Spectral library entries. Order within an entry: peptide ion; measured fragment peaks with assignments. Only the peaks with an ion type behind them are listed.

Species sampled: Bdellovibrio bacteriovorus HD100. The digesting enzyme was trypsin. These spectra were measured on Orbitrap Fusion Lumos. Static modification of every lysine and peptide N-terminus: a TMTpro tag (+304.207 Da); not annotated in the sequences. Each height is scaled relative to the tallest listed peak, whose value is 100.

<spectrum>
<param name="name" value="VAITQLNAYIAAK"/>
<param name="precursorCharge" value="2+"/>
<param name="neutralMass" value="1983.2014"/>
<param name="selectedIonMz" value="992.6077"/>
<x>305.214 376.287 404.283 451.319 475.319 522.356 560.409 588.404 593.394 689.452 706.479 817.508 869.541 930.599 940.577 1044.638 1054.618 1055.626 1115.673 1116.677 1167.702 1278.739 1279.744 1396.819 1580.921 1581.928</x>
<intensity>38 45 100 81 92 63 9 76 69 30 35 46 29 19 14 27 14 18 19 22 10 24 28 11 10 14</intensity>
<label>"intact tag" "a1" "b1" "y1" "b2" "y2" "a3" "b3" "y3" "b4" "y4" "b5" "y5" "b6" "y6" "b7" "y7" "y7 M+1" "b8" "b8 M+1" "y8" "b9" "b9 M+1" "y10" "y12" "y12 M+1"</label>
</spectrum>
Reliability: firm, 99%

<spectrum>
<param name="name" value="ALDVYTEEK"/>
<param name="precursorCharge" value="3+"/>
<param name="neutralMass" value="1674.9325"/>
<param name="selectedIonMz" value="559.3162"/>
<x>136.075 203.102 213.087 231.097 281.680 305.214 346.201 348.257 376.251 451.319 489.335 562.351 580.362 604.362 675.436 691.391 703.430 709.405 810.453 838.498 866.493 949.528 955.505</x>
<intensity>41 6 2 5 3 8 1 2 11 42 9 8 37 100 7 5 62 15 11 3 13 4 2</intensity>
<label>"immonium Y" "int TE-CO" "int TE-H2O" "int TE" "y2-H2O^2" "intact tag" "y3-H2O^2" "a1" "b1" "y1" "b2" "y2-H2O" "y2" "b3" "a4" "y3-H2O" "b4" "y3" "y4" "a5" "b5" "b6-H2O" "y5-H2O"</label>
</spectrum>
Reliability: firm, 99%

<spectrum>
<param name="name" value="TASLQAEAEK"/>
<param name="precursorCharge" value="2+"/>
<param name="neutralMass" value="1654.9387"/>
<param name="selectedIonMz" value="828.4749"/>
<x>305.214 378.267 406.262 449.303 451.320 459.286 477.299 536.335 546.321 562.349 564.330 580.362 649.419 651.399 659.403 677.415 762.437 777.480 780.440 805.473 819.472 851.479 876.511 961.526 962.512 977.556 979.536 1005.552 1076.589 1092.623 1161.642 1177.635 1179.654 1205.633 1250.689</x>
<intensity>41 11 70 8 91 8 51 9 10 6 74 50 25 88 17 65 6 14 46 100 35 75 63 11 13 8 51 99 45 30 6 11 44 60 40</intensity>
<label>"intact tag" "a1" "b1" "a2" "y1" "b2-H2O" "b2" "a3" "b3-H2O" "y2-H2O" "b3" "y2" "a4" "y3" "b4-H2O" "b4" "y4-H2O" "a5" "y4" "b5" "p-H2O^2" "y5" "b6" "y6-H2O" "y6-NH3" "a7" "y6" "b7" "b8" "y7" "y8-H2O" "a9" "y8" "b9" "y9"</label>
</spectrum>
Reliability: firm, 99%

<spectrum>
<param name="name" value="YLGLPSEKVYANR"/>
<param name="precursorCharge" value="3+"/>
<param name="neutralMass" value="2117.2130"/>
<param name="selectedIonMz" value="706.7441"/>
<x>305.213 440.283 468.275 523.260 527.818 581.360 638.381 684.381 751.468 825.976 826.479 1367.757 1537.855 1538.865</x>
<intensity>74 26 77 23 21 26 82 65 58 39 46 100 36 47</intensity>
<label>"intact tag" "a1" "b1" "y4" "y6^2" "b2" "b3" "y9^2" "b4" "y12^2" "y12^2 M+1" "y9" "y11" "y11 M+1"</label>
</spectrum>
Reliability: firm, 99%